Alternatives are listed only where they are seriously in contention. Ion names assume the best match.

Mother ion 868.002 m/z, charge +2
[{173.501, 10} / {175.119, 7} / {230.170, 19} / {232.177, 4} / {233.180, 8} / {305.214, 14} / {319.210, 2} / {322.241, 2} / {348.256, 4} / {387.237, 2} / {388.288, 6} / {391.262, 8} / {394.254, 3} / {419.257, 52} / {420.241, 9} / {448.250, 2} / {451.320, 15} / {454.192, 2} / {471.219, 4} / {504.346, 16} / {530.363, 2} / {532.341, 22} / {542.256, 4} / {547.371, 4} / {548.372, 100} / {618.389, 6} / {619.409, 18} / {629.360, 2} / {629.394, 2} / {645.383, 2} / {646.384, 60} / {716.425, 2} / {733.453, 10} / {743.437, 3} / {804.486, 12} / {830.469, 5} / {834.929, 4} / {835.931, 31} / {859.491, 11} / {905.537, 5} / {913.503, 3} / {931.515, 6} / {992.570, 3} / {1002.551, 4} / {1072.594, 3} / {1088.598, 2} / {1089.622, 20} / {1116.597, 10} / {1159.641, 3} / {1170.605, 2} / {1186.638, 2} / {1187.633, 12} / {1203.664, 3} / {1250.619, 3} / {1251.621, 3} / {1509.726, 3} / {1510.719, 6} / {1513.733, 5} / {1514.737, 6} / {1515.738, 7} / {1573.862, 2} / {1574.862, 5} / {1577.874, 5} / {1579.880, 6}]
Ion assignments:
y1	451.320
y2	548.372
y3	619.409
y4	733.453
y5	804.486
y6	905.537
y7	992.570
y8	1089.622
y9	1203.664
b1	419.257
b2	532.341
b3	646.384
b4	743.437
b5	830.469
b6	931.515
b7	1002.551
b8	1116.597
b9	1187.633
y2-H2O	530.363
y4-NH3	716.425
y8-NH3	1072.594
y9-NH3	1186.638
b3-NH3	629.360
b6-H2O	913.503
b9-NH3	1170.605
a1	391.262
a2	504.346
a3	618.389
a8	1088.598
a9	1159.641
prec-NH3 2+	859.491
PSTAN internal	471.219
PSTANA internal	542.256
whole tag	305.214
Candidates, best first:
1. [TMTpro]-NINPSTANAPK[TMTpro] (prob. 0.99)
PTMs: a TMTpro tag on the N-terminus and a TMTpro tag on K11
Calculated mass: 1733.9921 Da
Bonds covered: 10 of 10
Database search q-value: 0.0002
Measured neutral mass: 1733.989 Da
Stretches of unproven order: none

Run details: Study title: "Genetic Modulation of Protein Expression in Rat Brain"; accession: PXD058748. The biological material was derived from Rattus norvegicus. The sample: material: whole brain. Proteolysis was carried out with trypsin. The instrument was Orbitrap Fusion, and the fragmentation method was HCD.